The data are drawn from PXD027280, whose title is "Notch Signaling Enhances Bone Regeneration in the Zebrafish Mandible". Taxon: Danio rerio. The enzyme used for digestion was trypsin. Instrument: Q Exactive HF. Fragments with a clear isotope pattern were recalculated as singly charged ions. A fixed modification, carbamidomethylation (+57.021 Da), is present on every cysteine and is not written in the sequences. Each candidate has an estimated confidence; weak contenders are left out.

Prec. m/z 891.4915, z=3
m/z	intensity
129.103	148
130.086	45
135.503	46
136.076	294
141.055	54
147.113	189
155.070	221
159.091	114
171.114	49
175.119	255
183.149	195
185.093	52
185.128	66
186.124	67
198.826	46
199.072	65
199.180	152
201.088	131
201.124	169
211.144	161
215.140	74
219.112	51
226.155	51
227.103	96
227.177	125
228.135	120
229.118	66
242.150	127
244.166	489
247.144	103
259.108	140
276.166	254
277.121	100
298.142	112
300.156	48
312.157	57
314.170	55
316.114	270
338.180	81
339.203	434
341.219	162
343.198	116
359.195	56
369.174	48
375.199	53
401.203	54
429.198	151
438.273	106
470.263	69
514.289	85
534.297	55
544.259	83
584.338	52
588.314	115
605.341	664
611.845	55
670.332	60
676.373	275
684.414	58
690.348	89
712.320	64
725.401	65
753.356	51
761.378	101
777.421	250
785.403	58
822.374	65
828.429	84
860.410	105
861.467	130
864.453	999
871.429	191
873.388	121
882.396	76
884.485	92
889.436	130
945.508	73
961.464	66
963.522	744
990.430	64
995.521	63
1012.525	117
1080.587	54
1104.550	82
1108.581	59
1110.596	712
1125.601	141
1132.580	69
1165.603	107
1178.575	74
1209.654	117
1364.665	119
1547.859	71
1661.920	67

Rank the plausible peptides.
AEDILQTLQLPIQVFVSTAPGIYR (prob. 99%)

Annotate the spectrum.
m/z 136.076: immonium Y
m/z 171.114: internal GI
m/z 175.119: y1
m/z 183.149: internal LP-CO
m/z 199.180: internal IL-CO
m/z 201.088: b2
m/z 201.124: internal DI-CO
m/z 211.144: internal LP
m/z 215.140: internal TL
m/z 227.177: internal IL
m/z 228.135: internal QV
m/z 229.118: internal DI
m/z 242.150: internal LQ
m/z 247.144: internal VF
m/z 316.114: b3
m/z 338.180: y2
m/z 339.203: internal QLP
m/z 341.219: internal IQV
m/z 343.198: internal LQT
m/z 375.199: internal QVF
m/z 401.203: a4
m/z 429.198: b4
m/z 588.314: y5-NH3
m/z 605.341: y5
m/z 670.332: b6
m/z 676.373: y6
m/z 777.421: y7
m/z 864.453: y8
m/z 884.485: b8
m/z 945.508: y9-H2O
m/z 963.522: y9
m/z 995.521: b9-NH3
m/z 1012.525: b9
m/z 1108.581: b10-NH3
m/z 1110.596: y10
m/z 1125.601: b10
m/z 1209.654: y11
m/z 1547.859: y14

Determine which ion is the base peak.
The peak at m/z 864.453 comes from y8, that is, the last 8 residues (STAPGIYR), charge 1+.

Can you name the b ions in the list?
b2, b3, b4, b6, b8, b9 and b10.

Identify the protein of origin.
Bifunctional polynucleotide phosphatase/kinase (pnkp, A0A0R4IRS4), residues 300 to 323.

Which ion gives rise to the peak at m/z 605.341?
mz=605.341; ion=y5; description=the last 5 residues (PGIYR), charge 1+